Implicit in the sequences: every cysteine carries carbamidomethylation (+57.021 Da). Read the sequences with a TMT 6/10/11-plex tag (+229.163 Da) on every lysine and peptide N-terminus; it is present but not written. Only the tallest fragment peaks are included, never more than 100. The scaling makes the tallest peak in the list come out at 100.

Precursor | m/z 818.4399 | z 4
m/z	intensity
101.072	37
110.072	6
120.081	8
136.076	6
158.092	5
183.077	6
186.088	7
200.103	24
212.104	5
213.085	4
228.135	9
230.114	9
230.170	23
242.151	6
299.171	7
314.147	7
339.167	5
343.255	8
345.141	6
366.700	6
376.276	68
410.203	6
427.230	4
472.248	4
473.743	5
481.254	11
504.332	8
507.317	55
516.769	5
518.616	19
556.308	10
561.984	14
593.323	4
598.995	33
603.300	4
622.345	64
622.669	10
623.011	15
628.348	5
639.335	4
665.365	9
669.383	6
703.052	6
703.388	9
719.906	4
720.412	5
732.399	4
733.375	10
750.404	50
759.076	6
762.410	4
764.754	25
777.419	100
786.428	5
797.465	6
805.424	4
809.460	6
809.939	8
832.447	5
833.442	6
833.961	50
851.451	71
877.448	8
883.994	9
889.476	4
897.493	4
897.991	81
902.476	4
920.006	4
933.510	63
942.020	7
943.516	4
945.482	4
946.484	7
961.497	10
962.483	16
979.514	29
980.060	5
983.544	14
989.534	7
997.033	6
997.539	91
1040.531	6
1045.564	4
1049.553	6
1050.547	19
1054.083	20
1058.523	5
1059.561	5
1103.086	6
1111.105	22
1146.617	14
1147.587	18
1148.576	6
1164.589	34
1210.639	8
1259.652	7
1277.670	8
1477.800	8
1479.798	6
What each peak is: 101.072 (immonium Q), 110.072 (immonium H), 136.076 (immonium Y), 158.092 (NA-CO internal), 186.088 (NA internal), 200.103 (QA internal), 212.104 (QT-H2O internal), 228.135 (IN internal), 230.114 (QT internal), 230.170 (intact tag), 242.151 (LQ internal), 299.171 (INA internal), 314.147 (NAQ internal), 343.255 (b1), 345.141 (TQD internal), 366.700 (y4-H2O^2+), 376.276 (y1), 427.230 (AQIN internal), 481.254 (y6-H2O^2+), 507.317 (y2), 516.769 (y7-H2O^2+), 518.616 (b11^3+), 556.308 (b12^3+), 598.995 (b13^3+), 622.345 (y3), 622.669 (b14^3+), 639.335 (y9^2+), 665.365 (b15^3+), 669.383 (b9^2+), 703.052 (b16^3+), 703.388 (b16^3+ iso1), 719.906 (b10^2+), 720.412 (b10^2+ iso1), 732.399 (y4-H2O), 733.375 (y4-NH3), 750.404 (y4), 764.754 (b18^3+), 777.419 (b11^2+), 833.442 (y5-H2O), 833.961 (b12^2+), 851.451 (y5), 889.476 (b13-NH3^2+), 897.991 (b13^2+), 933.510 (b14^2+), 961.497 (y6-H2O), 962.483 (y6-NH3), 979.514 (y6), 997.539 (b15^2+), 1045.564 (b16-NH3^2+), 1050.547 (y7), 1054.083 (b16^2+), 1111.105 (b17^2+), 1146.617 (b18^2+), 1164.589 (y8), 1210.639 (b19^2+), 1259.652 (y9-H2O), 1277.670 (y9)
Rank 1: LQEHLRPYATDLQAQINAQTQDMK
Confidence in the match: 0.99
Modified residues: only the fixed ones
Calculated monoisotopic mass: 3269.7232 Da
Explained intensity: 82%
Bond coverage: 16 of 23
Neutral mass: 3269.730 Da
Order not shown by the fragments: Q2-A9

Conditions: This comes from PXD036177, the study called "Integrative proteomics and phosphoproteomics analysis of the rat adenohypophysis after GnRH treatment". This sample is of Rattus norvegicus origin. Experimental condition: material: adenohypophysis; multiplexed conditions: negative control and GnRH (gonadorelin) treated. Protease: trypsin. Measured on Q Exactive HF (HCD).